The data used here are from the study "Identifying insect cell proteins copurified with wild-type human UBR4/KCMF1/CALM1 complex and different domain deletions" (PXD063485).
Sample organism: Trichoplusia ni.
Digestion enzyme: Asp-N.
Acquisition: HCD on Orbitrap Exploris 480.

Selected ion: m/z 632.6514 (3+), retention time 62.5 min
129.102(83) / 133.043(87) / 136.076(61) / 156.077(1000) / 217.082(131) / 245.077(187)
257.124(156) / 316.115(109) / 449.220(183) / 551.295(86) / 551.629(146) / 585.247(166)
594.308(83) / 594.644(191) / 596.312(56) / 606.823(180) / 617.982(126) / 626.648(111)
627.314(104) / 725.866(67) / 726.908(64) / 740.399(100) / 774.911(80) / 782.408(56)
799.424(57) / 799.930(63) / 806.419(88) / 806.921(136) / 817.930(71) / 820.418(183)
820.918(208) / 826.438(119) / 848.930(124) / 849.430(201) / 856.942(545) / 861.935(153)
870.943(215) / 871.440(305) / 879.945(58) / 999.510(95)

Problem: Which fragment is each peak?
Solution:
156.077 y1 +H
257.124 y2 +T
585.247 y5 +PAC(cam)
449.220 y8^2 +GRV
826.438 y15^2
551.295 y15^3
594.308 y16^3 +E
245.077 b2 +DE
316.115 b3 +A
999.510 b9
606.823 b11^2 +GR
740.399 b14^2 +VPA
820.418 b15^2 +C(cam)
870.943 b16^2 +T
725.866 y13-NH3^2
782.408 y14-NH3^2
817.930 y15-NH3^2
861.935 b16-H2O^2
217.082 a2
626.648 precursor-H2O^3
133.043 imm C(cam)
551.629 y15^3 M+1
820.918 b15^2 M+1
871.440 b16^2 M+1

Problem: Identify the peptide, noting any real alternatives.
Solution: DEALARLTEGRVPAC(cam)TH
How sure: near certain, 99%